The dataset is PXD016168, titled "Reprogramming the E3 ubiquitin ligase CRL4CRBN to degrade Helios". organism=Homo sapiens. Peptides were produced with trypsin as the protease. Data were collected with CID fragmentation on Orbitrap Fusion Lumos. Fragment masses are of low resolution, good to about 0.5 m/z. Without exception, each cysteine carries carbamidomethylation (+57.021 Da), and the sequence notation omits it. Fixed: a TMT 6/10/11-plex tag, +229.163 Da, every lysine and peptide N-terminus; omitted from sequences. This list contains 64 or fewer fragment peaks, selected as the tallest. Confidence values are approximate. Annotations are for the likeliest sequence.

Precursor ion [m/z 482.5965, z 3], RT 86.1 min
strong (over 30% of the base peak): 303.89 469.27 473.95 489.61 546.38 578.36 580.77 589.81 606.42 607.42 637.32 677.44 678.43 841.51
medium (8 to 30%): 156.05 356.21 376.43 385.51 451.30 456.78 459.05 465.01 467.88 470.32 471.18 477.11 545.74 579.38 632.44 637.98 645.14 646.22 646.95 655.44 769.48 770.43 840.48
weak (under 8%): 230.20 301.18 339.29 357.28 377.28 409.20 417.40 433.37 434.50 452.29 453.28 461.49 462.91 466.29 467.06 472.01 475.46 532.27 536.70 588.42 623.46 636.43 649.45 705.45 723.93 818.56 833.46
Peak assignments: 156.05 = y1 +H; 356.21 = y3 +SI; 469.27 = y4 +L; 606.42 = y5 +H; 303.89 = y5²⁺; 769.48 = y6 +Y; 385.51 = y6²⁺; 578.36 = b3 +FSN; 677.44 = b4 +V; 840.48 = b5 +Y; 489.61 = b6²⁺ +H; 545.74 = b7²⁺ +L; 589.81 = b8²⁺ +S; 646.22 = b9²⁺ +I; 451.30 = y4-H2O; 376.43 = y6-H2O²⁺; 649.45 = a4
ID: FSNVYHLSIH (confident, 99%)
Chemical formula: C65[13C]4H101N16[15N]O17
Calculated monoisotopic mass: 1444.7666 Da
Precursor error: +0.7 ppm
Matched intensity: 40%
Bond coverage: 7 of 9
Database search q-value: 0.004
Protein: PITH domain-containing protein 1 (PITHD1, Q9GZP4)
Position in protein: 146-155
Order not shown by the fragments: F1-N3